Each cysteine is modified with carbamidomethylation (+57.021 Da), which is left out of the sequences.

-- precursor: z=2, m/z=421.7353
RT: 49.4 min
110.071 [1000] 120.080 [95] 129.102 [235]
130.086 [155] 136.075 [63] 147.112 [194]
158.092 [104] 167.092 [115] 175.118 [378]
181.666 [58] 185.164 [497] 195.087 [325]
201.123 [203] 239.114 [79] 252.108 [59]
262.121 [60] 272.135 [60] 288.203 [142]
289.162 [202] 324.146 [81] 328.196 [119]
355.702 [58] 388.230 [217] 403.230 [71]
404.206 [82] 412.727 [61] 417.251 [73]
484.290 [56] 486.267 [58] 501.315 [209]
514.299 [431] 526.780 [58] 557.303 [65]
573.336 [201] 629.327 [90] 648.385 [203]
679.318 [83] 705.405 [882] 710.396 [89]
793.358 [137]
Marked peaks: {"imm. H": 110.071, "imm. F": 120.080, "y1-NH3": 158.092, "a2": 167.092, "y1": 175.118, "b2": 195.087, "internal-GFG": 262.121, "y2": 288.203, "b3-H2O": 324.146, "y3-NH3": 328.196, "precursor-H2O^2+": 412.727, "y5-NH3": 484.290, "y5": 501.315, "y6": 648.385, "y7": 705.405}
Best candidate: HGFGVGLR
Chance of being right: 0.99
Elemental formula: C38H59N13O9 | Precursor error: +0.2 ppm | Intensity explained: 52% | Cleavages seen: 5 of 7 | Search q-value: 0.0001 | Protein: HTH-type transcriptional regulatory protein RaaS (raaS, O86312) | Residues: 23-30 | Species: Mycobacterium tuberculosis | Measured neutral mass: 841.456 Da

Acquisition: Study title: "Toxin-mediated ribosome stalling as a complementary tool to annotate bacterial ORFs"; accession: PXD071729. Taxonomy: Mycobacterium tuberculosis H37Rv. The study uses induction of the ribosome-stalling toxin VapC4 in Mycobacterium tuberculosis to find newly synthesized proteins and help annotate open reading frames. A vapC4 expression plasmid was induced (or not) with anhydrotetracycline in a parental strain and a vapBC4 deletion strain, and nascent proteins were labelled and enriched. The peptides come from proteins digested with trypsin. The experiment used Orbitrap Eclipse as its mass spectrometer.